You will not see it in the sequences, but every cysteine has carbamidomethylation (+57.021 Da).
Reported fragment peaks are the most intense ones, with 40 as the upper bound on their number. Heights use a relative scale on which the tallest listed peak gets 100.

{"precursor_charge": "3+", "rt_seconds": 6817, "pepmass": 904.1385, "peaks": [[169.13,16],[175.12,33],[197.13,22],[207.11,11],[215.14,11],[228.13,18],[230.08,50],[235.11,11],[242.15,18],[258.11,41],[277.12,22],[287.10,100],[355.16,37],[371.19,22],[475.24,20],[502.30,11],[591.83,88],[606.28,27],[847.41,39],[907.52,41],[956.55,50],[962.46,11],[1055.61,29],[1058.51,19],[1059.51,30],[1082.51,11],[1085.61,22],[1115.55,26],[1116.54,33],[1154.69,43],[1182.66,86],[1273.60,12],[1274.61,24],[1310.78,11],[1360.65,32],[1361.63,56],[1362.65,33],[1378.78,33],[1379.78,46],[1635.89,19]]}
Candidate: DGFEGEITLIGAEPVPPYQRPPLSK
Match confidence: 60%
Neutral mass: 2709.394 Da
Matched peaks: y10 2+ (591.83), y10 (1182.66), y12 13C (1379.78), int GAE (258.11), int GAEP (355.16), y12 (1378.78), y9 (1085.61), int IGAE (371.19), y15 (1635.89), int IGA (242.15)
Further peaks fit a co-eluting peptide: DNGLQEISFETISGTGPNGAIMHYR, charge 3, m/z 903.09; its peaks: y1 (175.12), b2 (230.08), b3 (287.10), y3 (475.24), y4 (606.28), y9 (1058.51), y12 (1273.60), y13 (1360.65)

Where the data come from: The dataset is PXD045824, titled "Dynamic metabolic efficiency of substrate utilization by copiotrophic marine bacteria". Organisms in this study: Alteromonas macleodii and Ruegeria pomeroyi DSS-3. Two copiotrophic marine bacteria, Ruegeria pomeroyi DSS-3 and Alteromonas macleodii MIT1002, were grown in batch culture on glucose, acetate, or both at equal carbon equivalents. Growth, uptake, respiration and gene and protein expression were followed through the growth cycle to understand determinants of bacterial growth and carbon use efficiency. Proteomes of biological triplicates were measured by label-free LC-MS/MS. The sample: strain: DSS-3; material: cells; medium: acetate. The proteins underwent trypsin digestion. Data were collected on Orbitrap Fusion.